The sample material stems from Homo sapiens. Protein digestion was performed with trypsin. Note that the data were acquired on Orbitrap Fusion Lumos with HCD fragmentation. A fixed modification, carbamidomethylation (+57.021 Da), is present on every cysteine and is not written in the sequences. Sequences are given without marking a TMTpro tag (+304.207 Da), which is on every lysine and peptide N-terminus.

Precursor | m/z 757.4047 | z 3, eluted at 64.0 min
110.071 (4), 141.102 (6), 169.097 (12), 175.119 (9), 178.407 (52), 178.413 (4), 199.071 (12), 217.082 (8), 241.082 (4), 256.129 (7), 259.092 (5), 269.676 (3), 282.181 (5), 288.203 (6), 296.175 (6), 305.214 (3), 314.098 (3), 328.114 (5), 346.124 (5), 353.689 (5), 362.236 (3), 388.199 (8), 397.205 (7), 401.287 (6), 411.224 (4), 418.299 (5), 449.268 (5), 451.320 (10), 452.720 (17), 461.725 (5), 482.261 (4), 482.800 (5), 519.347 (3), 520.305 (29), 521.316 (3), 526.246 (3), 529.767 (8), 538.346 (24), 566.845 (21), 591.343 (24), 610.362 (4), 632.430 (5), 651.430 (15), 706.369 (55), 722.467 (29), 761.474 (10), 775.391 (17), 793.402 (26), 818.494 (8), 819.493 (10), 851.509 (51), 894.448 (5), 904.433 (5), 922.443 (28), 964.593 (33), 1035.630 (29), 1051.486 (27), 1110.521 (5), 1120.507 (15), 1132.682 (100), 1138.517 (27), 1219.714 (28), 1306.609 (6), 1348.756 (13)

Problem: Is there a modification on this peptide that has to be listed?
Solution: No, none to report.

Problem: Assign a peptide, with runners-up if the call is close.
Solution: GSAADSEESPAIEAIHLLR, probability 99%

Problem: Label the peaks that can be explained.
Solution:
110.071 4 imm. H
141.102 6 internal PA-CO
169.097 12 internal PA
175.119 9 y1
178.407 52 unassigned
178.413 4 unassigned
199.071 12 internal SE-H2O
217.082 8 internal SE
241.082 4 internal EE-H2O
256.129 7 internal SPA
259.092 5 internal EE
269.676 3 y4++
282.181 5 internal PAI
288.203 6 y2
296.175 6 unassigned
305.214 3 intact tag
314.098 3 unassigned
328.114 5 internal SEE-H2O
346.124 5 internal SEE
353.689 5 unassigned
362.236 3 b1
388.199 8 unassigned
397.205 7 unassigned
401.287 6 y3
411.224 4 internal PAIE
418.299 5 unassigned
449.268 5 b2
451.320 10 unassigned
452.720 17 unassigned
461.725 5 unassigned
482.261 4 internal PAIEA
482.800 5 y8++
519.347 3 unassigned
520.305 29 b3
521.316 3 y4-NH3
526.246 3 unassigned
529.767 8 unassigned
538.346 24 y4
566.845 21 y10++
591.343 24 b4
610.362 4 y11++
632.430 5 unassigned
651.430 15 y5
706.369 55 b5
722.467 29 y6
761.474 10 unassigned
775.391 17 b6-H2O
793.402 26 b6
818.494 8 unassigned
819.493 10 unassigned
851.509 51 y7
894.448 5 a7
904.433 5 b7-H2O
922.443 28 b7
964.593 33 y8
1035.630 29 y9
1051.486 27 b8
1110.521 5 a9
1120.507 15 b9-H2O
1132.682 100 y10
1138.517 27 b9
1219.714 28 y11
1306.609 6 b11
1348.756 13 y12